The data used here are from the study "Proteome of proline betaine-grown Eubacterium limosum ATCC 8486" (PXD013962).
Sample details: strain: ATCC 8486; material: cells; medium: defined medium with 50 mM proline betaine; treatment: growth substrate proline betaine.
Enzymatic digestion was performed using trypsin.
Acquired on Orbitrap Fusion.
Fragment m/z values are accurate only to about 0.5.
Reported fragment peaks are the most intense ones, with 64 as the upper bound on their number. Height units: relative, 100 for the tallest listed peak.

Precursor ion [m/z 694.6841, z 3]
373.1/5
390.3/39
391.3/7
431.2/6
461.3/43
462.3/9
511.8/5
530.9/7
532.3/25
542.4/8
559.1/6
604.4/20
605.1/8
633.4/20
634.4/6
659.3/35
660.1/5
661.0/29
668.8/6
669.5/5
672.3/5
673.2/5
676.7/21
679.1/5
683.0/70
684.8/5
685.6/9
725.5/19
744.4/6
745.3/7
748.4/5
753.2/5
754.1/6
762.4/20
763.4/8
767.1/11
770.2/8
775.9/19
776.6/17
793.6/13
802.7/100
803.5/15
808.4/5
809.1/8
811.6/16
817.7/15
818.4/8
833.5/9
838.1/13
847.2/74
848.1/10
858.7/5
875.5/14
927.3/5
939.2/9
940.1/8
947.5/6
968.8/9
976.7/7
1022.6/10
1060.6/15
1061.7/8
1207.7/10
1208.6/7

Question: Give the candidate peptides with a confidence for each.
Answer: EGYVQIQEIFLETAANEK (prob. 99%)

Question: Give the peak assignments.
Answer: y3 (390.3), y4 (461.3), y5 (532.3), y6 (633.4), y7 (762.4), y8 (875.5), y9 (1022.6), y9^2 (511.8), y14^2 (817.7), b7 (818.4), b8 (947.5), b9 (1060.6), b9^2 (530.9), b10 (1207.7), b10^2 (604.4), b11^2 (661.0), b12^2 (725.5), b13^2 (775.9), b14^2 (811.6), b15^2 (847.2), b4-18 (431.2), b6-18 (672.3), b13-18^2 (767.1), b14-18^2 (802.7), b15-18^2 (838.1), b17^2 or y17-17^2 (968.8), y3 isotope (391.3), y4 isotope (462.3), y6 isotope (634.4), y7 isotope (763.4), b9 isotope (1061.7), b10 isotope (1208.6)

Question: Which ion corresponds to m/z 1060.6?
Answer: m/z 1060.6, ion b9, the first 9 residues (EGYVQIQEI), charge 1+.

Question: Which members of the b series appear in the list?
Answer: b7, b8, b9, b10, b11, b12, b13, b14 and b15.

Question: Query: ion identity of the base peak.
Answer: For m/z 802.7, the assignment is b14-18^2: the first 14 residues (EGYVQIQEIFLETA), charge 2+ after loss of water.